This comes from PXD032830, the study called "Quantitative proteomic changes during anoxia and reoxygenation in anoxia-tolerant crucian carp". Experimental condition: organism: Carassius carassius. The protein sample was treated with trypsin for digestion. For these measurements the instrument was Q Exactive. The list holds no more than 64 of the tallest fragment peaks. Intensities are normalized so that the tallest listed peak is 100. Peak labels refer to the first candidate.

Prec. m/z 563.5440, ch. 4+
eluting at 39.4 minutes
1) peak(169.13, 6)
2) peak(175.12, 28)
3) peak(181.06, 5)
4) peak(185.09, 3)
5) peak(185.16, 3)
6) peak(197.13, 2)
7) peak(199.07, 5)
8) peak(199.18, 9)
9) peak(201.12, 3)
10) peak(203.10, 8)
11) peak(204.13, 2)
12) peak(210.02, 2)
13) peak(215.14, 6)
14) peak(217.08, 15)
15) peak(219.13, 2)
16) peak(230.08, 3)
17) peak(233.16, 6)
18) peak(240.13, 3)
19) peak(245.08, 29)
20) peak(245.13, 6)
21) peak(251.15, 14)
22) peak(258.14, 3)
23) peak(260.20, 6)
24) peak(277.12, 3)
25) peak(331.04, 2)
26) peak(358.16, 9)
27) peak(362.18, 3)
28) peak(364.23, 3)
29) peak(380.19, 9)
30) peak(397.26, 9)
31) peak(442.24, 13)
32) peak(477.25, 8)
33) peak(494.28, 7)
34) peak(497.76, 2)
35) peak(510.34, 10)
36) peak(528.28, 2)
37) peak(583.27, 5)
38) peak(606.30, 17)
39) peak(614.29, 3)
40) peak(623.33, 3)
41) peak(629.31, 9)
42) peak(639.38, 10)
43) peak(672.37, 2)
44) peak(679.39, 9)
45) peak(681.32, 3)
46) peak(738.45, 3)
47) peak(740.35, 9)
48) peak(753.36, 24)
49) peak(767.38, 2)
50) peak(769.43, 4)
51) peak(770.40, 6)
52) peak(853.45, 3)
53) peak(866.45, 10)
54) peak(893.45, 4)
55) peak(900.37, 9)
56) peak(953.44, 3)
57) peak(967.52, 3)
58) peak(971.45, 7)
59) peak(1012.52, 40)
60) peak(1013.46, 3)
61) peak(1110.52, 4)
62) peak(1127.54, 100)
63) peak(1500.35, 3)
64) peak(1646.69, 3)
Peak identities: 260.20 -> y2+, 397.26 -> y3+, 510.34 -> y4+, 639.38 -> y5+, 738.45 -> y6+, 967.52 -> y9+, 258.14 -> b2+, 629.31 -> b5+, 528.28 -> b9++, 240.13 -> b2-H2O+, 185.09 -> b3-H2O++
Peptide: KEEELKAVQNDGGDVELHLK
Match probability: 90%
Molecular formula: C96H159N27O35
Calculated mass: 2250.1492 Da
Intensity explained: 11%
Cleavages seen: 9 of 19
Observed mass: 2250.147 Da
Residues the ladder does not order: K1-E2, E3-L5, K6-Q9, N10-D11, G12-D14, L19-K20